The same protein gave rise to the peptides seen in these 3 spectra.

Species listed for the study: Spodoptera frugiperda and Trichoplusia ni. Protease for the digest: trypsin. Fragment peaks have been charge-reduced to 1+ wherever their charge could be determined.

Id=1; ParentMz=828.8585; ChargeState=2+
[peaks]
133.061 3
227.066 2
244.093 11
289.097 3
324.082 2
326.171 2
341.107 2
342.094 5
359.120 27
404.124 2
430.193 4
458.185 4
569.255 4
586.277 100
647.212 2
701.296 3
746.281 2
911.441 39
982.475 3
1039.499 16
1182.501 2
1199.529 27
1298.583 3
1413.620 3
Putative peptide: DQDVC[Carbamidomethyl]GAPLDPGPC[Carbamidomethyl]R
ID confidence: confident
Labelled peaks:
b2-NH3	227.066
b2	244.093
int(C[Carbamidomethyl]GA)	289.097
int(PLD)	326.171
b3-H2O	341.107
b3-NH3	342.094
b3	359.120
a4	430.193
b4	458.185
y5-NH3	569.255
y5	586.277
y6	701.296
b7	746.281
y8	911.441
y9	982.475
y10	1039.499
y11-NH3	1182.501
y11	1199.529
y12	1298.583
y13	1413.620

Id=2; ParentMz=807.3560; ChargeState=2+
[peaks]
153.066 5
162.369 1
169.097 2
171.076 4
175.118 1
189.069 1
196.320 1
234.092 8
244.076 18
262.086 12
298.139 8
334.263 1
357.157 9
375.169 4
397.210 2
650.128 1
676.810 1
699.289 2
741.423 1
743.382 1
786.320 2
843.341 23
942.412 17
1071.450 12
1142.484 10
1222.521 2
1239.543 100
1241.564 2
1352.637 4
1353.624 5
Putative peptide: C[Carbamidomethyl]TLPAEVGSC[Carbamidomethyl]SNYR
ID confidence: confident
Labelled peaks:
int(PA)	169.097
y1	175.118
a2	234.092
b2-H2O	244.076
b2	262.086
int(PAE)	298.139
b3-H2O	357.157
b3	375.169
int(PAEV)	397.210
y12++	676.810
y5	699.289
y6	786.320
y7	843.341
y8	942.412
y9	1071.450
y10	1142.484
y11-NH3	1222.521
y11	1239.543
y12	1352.637

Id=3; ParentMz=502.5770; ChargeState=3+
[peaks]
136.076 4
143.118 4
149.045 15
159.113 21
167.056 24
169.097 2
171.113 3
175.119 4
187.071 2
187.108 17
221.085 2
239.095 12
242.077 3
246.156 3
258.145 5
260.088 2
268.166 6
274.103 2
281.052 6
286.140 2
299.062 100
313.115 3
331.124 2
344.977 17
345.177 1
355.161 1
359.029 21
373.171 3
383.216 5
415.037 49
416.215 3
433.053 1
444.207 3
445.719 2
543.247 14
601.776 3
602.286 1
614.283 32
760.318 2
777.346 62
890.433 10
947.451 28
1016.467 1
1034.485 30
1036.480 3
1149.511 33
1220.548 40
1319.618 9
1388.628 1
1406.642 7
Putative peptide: VSVADSGLYAC[Carbamidomethyl]HAR
ID confidence: confident
Labelled peaks:
imm(Y)	136.076
int(VA-CO)	143.118
a2	159.113
b2-H2O	169.097
int(VA)	171.113
y1	175.119
int(AD)	187.071
b2	187.108
int(DSG-H2O)	242.077
y2	246.156
int(SVA)	258.145
int(DSG)	260.088
b3-H2O	268.166
int(ADS)	274.103
int(VAD)	286.140
int(ADSG)	331.124
int(SVAD)	373.171
y3	383.216
y7++	445.719
y4	543.247
y11-H2O++	601.776
y5	614.283
y6-NH3	760.318
y6	777.346
y7	890.433
y8	947.451
y9-H2O	1016.467
y9	1034.485
y10	1149.511
y11	1220.548
y12	1319.618
y13-H2O	1388.628
y13	1406.642

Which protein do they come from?
Hemolin (LOC113507179, A0A7E5WY89, Trichoplusia ni).